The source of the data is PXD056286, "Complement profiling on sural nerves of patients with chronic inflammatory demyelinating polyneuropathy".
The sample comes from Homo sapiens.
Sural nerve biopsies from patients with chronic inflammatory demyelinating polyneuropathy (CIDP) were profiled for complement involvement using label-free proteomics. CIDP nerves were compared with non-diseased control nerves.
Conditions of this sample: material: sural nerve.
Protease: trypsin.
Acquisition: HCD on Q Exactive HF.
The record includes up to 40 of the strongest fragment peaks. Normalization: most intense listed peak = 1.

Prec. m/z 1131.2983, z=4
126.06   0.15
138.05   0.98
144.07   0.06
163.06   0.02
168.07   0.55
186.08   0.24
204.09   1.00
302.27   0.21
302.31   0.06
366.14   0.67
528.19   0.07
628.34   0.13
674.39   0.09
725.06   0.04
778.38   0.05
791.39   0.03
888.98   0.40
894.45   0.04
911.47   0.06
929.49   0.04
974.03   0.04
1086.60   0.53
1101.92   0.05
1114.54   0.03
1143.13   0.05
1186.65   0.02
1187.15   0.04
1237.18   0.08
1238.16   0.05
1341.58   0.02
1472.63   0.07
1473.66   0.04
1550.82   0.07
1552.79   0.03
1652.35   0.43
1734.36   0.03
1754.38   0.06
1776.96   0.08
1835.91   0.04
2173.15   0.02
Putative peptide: IADTNITSIPQGLPPSLTELHLDGNKISR plus an N-glycan near 1420 Da; its composition is open, taking the precursor as the M+2 isotope peak
ID confidence: good
Fragment assignments:
* 138.05 = HexNAc fragment
* 144.07 = HexNAc fragment
* 168.07 = HexNAc-2H2O
* 186.08 = HexNAc-H2O
* 204.09 = HexNAc
* 366.14 = HexHexNAc
* 528.19 = Hex2HexNAc
* 628.34 = b(6)
* 674.39 = y(6)
* 888.98 = y(16)++
* 911.47 = b(9)-H2O
* 929.49 = b(9)
* 974.03 = y(18)++
* 1086.60 = y(20)++
* 1101.92 = Y1+++
* 1143.13 = y(21)++
* 1186.65 = y(22)++
* 1187.15 = y(22)++ 13C
* 1237.18 = y(23)++
* 1550.82 = Y0++
* 1652.35 = Y1++
* 1776.96 = y(16)